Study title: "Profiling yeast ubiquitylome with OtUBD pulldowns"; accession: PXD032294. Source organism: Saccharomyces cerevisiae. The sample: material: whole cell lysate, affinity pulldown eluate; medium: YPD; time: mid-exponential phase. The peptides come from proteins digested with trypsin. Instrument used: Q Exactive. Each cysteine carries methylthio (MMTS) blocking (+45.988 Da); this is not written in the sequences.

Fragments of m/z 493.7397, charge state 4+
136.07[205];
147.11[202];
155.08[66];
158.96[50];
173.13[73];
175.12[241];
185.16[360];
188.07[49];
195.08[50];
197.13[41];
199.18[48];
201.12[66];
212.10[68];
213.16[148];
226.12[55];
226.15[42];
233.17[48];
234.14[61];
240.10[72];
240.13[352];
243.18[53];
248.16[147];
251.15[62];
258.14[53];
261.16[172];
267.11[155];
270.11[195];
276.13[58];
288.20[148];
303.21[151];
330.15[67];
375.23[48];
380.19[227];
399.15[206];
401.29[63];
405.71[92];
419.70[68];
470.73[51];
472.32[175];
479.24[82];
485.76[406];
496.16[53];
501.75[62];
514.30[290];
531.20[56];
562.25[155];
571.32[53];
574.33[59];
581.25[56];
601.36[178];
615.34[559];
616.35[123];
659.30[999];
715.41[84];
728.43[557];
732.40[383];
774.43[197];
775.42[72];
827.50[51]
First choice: HEKDTNIFQTVPGDENK
Posterior probability: 90%
Chemical formula: C84H130N24O31 | Monoisotopic mass: 1970.9334 Da | Error: -1.9 ppm | Share of listed intensity explained: 25% | Bond coverage: 6 of 16 | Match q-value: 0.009 | Protein match: ATP-dependent permease PDR12 (PDR12, Q02785) | Organism: Saccharomyces cerevisiae
Fragment ions:
136.07[205] (?);
147.11[202] (y1);
155.08[66] (?);
158.96[50] (?);
173.13[73] (?);
175.12[241] (?);
185.16[360] (?);
188.07[49] (?);
195.08[50] (?);
197.13[41] (?);
199.18[48] (?);
201.12[66] (?);
212.10[68] (?);
213.16[148] (?);
226.12[55] (?);
226.15[42] (?);
233.17[48] (?);
234.14[61] (?);
240.10[72] (?);
240.13[352] (?);
243.18[53] (?);
248.16[147] (?);
251.15[62] (?);
258.14[53] (?);
261.16[172] (y2);
267.11[155] (b2);
270.11[195] (int. PGD);
276.13[58] (?);
288.20[148] (?);
303.21[151] (?);
330.15[67] (y6²⁺);
375.23[48] (?);
380.19[227] (?);
399.15[206] (int. PGDE);
401.29[63] (?);
405.71[92] (?);
419.70[68] (b7²⁺);
470.73[51] (?);
472.32[175] (?);
479.24[82] (?);
485.76[406] (?);
496.16[53] (?);
501.75[62] (?);
514.30[290] (?);
531.20[56] (?);
562.25[155] (y5);
571.32[53] (?);
574.33[59] (?);
581.25[56] (?);
601.36[178] (?);
615.34[559] (?);
616.35[123] (?);
659.30[999] (y6);
715.41[84] (?);
728.43[557] (?);
732.40[383] (?);
774.43[197] (?);
775.42[72] (?);
827.50[51] (?)